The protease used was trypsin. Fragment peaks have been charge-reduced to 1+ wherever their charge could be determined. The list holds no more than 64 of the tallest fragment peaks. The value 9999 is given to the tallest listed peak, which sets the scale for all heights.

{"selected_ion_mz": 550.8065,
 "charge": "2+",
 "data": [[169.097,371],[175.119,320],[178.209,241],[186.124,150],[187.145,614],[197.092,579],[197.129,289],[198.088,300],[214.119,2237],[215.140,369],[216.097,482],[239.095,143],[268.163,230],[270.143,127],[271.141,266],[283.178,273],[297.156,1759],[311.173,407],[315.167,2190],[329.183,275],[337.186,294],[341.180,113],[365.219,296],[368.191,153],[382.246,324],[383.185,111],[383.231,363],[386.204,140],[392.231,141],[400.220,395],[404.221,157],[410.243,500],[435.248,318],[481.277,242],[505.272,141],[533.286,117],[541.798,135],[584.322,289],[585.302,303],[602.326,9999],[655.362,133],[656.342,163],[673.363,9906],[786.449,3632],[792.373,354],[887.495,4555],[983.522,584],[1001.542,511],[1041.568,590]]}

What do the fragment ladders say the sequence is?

The precursor at m/z 550.8065 with charge 2+ has a neutral mass of 1099.598 Da.

y fragments, read from the C-terminus, starting with one water and one proton (19.018):
y1 175.119: +156.101 = R
y? 404.221: +229.102 = tentatively Q + T, order unknown
y? 505.272: +101.051 = T
y? 602.326: +97.054 = P
y? 673.363: +71.037 = A
y? 786.449: +113.086 = L/I
y? 887.495: +101.046 = T
y? 1001.542: +114.047 = N
MH+ - last y ion: 99.06 = V

The b series goes from the N-terminus, and its starting value is a proton (1.007):
b2 214.119: +213.112 = tentatively G + R, or N + V, order unknown
b3 315.167: +101.048 = T

Result: VNTLAPT[229.102 Da]R, incomplete where a mass is shown. I and L are not distinguished.

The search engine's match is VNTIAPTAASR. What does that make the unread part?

AAS accounts for the 229.102 gap (calc. 229.106).
Its calculated mass is 1099.599 Da, and the precursor gives 1099.598.

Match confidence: high
Assigned peaks: 175.119 [y1 +R], 404.221 [y4 +AAS], 505.272 [y5 +T], 602.326 [y6 +P], 673.363 [y7 +A], 337.186 [y7++], 786.449 [y8 +I], 887.495 [y9 +T], 1001.542 [y10 +N], 214.119 [b2 +VN], 315.167 [b3 +T], 584.322 [y6-H2O], 585.302 [y6-NH3], 655.362 [y7-H2O], 656.342 [y7-NH3], 435.248 [y9-H2O++], 983.522 [y10-H2O], 197.092 [b2-NH3], 297.156 [b3-H2O], 410.243 [b4-H2O], 481.277 [b5-H2O], 186.124 [a2], 541.798 [p-H2O++], 169.097 [int(AP)], 187.145 [int(TI-CO)], 197.129 [int(TI-H2O)], 198.088 [int(NT-H2O)], 215.140 [int(TI)], 216.097 [int(NT)], 270.143 [int(APT)], 311.173 [int(NTI-H2O)], 329.183 [int(NTI)], 341.180 [int(APTA)], 383.231 [int(TIAP)], 400.220 [int(NTIA)]